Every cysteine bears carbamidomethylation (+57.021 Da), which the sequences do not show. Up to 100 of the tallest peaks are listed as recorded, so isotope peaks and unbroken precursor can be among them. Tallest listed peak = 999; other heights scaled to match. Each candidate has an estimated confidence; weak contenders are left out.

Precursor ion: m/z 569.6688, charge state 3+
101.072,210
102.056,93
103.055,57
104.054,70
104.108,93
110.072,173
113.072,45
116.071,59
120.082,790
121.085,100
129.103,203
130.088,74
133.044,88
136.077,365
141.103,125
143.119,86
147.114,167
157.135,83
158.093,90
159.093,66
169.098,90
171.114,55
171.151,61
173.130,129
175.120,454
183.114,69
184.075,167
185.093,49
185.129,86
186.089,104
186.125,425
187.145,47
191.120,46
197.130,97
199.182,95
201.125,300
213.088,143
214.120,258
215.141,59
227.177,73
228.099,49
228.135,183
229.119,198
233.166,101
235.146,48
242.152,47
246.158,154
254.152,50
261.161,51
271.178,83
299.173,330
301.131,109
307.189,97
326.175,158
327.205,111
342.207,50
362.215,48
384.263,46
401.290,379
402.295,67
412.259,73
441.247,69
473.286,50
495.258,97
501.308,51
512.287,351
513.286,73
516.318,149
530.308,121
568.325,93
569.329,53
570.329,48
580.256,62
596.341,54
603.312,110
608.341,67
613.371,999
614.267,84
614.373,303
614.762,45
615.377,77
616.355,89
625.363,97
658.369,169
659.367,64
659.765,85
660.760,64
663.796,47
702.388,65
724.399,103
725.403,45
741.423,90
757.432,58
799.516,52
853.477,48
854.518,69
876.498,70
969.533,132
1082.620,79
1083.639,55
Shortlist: {"NVINAIIDLQPDLIR": "99%"}
Elemental formula: C76H131N21O23
Intensity explained: 45%
Species: Candida albicans
Residues the ladder does not order: N1-V2
Peak assignments: 613.371 = y5+, 175.120 = y1+, 186.125 = a2+, 401.290 = y3+, 512.287 = b5+, 299.173 = internal INA, 614.373 = y5+ iso1, 214.120 = b2+, 101.072 = imm. Q, 326.175 = internal PDL, 516.318 = y4+, 969.533 = y8+, 327.205 = b3+, 724.399 = y6-NH3+, 495.258 = b5-NH3+, 625.363 = b6+, 307.189 = y5++, 158.093 = y1-NH3+, 741.423 = y6+, 271.178 = y2-NH3+, 1082.620 = y9+, 615.377 = y5+ iso2, 412.259 = internal INAI, 513.286 = b5+ iso1, 441.247 = b4+, 854.518 = y7+, 608.341 = b6-NH3+, 402.295 = y3+ iso1, 596.341 = y5-NH3+, 342.207 = internal IID, 362.215 = y6-H2O++, 853.477 = b8+, 384.263 = y3-NH3+, 725.403 = y6-NH3+ iso1

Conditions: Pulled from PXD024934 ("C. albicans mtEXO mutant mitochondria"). Sample: Candida albicans. Recorded for this sample: material: isolated mitochondria; extract: FASP trypsin digest. The sample was digested using trypsin. Acquired on LTQ Orbitrap Elite with HCD.